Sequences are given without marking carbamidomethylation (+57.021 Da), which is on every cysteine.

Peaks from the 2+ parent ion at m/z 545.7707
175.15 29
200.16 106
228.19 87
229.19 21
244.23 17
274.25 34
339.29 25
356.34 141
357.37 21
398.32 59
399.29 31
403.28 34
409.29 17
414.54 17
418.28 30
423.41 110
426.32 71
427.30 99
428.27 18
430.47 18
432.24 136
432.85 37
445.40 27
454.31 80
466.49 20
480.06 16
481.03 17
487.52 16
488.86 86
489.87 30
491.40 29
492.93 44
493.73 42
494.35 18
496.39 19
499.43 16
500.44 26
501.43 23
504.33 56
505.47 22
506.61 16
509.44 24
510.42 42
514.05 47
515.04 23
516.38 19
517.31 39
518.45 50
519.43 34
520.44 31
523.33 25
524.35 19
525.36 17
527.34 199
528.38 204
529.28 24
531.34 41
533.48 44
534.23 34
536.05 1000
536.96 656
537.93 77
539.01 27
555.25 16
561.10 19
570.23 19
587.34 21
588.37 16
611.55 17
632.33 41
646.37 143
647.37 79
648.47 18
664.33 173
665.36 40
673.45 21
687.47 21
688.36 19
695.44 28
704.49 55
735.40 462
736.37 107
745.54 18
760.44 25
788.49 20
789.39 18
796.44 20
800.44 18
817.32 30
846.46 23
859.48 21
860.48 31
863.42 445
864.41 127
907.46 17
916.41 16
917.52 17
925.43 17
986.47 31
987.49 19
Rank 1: NLQACTEVR [99%]
Modifications: only the fixed ones; Formula: C43H75N15O16S; Share of listed intensity explained: 39%; Cleavages seen: 8 of 8; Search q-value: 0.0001; Measured neutral mass: 1089.527 Da
Peak annotations:
mz,ion
175.15,y1
200.16,a2
228.19,b2
274.25,y2
339.29,b3-NH3
356.34,b3
357.37,b3 M+1
403.28,y3
423.41,y7-H2O++
427.30,b4
428.27,b4 M+1
432.24,y7++
488.86,y8++
504.33,y4
505.47,y4 M+1
587.34,b5
646.37,y5-H2O
664.33,y5
665.36,y5 M+1
735.40,y6
736.37,y6 M+1
817.32,b7
846.46,y7-NH3
863.42,y7
864.41,y7 M+1

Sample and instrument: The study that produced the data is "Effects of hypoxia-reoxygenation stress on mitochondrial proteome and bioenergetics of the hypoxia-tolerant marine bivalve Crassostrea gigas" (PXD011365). The sample is from Magallana gigas. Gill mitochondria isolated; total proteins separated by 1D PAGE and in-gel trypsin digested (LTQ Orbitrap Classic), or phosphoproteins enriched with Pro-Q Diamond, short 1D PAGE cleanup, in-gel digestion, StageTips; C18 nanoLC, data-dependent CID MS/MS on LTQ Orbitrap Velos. Sample details: material: gill mitochondria; extract: phosphoprotein-enriched mitochondrial proteins. Protein cleavage by trypsin. Fragments were measured at unit resolution, so match them within 0.5 m/z.